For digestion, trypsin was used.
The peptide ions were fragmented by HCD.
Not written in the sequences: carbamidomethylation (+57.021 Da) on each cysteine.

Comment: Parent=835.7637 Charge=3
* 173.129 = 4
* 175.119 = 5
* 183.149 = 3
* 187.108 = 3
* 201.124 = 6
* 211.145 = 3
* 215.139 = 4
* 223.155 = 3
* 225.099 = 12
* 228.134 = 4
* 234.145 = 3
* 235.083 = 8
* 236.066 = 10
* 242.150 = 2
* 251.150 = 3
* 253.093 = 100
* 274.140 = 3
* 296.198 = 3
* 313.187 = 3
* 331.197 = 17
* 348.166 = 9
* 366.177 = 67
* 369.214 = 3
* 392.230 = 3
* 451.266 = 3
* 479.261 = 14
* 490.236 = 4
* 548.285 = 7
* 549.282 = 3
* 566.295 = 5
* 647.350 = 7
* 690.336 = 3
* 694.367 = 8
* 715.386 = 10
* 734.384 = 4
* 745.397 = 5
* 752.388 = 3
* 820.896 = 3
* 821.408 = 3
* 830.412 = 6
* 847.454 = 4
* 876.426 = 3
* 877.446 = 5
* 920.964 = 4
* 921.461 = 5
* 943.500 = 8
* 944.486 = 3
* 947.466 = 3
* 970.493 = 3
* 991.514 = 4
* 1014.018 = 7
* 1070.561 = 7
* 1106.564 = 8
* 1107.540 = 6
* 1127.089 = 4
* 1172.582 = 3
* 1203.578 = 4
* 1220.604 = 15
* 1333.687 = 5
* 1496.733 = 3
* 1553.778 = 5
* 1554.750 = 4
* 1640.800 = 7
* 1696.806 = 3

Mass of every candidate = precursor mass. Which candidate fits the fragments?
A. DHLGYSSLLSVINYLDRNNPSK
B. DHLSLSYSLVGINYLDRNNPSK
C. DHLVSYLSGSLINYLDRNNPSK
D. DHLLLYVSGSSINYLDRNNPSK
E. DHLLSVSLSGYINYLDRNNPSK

E. Matched b and y ions stand at 13 for A, 16 for B, 13 for C, 15 for D and 24 for E.

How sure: 99%
Fragment annotation: 173.129 is internal LS-CO, 187.108 is internal SV, 201.124 is internal LS, 223.155 is internal HL-CO, 225.099 is a2, 228.134 is internal IN, 234.145 is y2, 235.083 is b2-H2O, 251.150 is internal HL, 253.093 is b2, 274.140 is internal SVS, 313.187 is y3-H2O, 331.197 is y3, 348.166 is b3-H2O, 366.177 is b3, 451.266 is a4, 479.261 is b4, 548.285 is b5-H2O, 566.295 is b5, 647.350 is b6-H2O, 715.386 is y6, 734.384 is b7-H2O, 752.388 is b7, 820.896 is y14 2+, 830.412 is y7, 877.446 is y15 2+, 920.964 is y16 2+, 921.461 is y16 2+ isotope, 943.500 is y8, 970.493 is y17 2+, 991.514 is b10-H2O, 1014.018 is y18 2+, 1070.561 is y19 2+, 1106.564 is y9, 1127.089 is y20 2+, 1172.582 is b11, 1203.578 is y10-NH3, 1220.604 is y10, 1333.687 is y11, 1496.733 is y12, 1553.778 is y13, 1640.800 is y14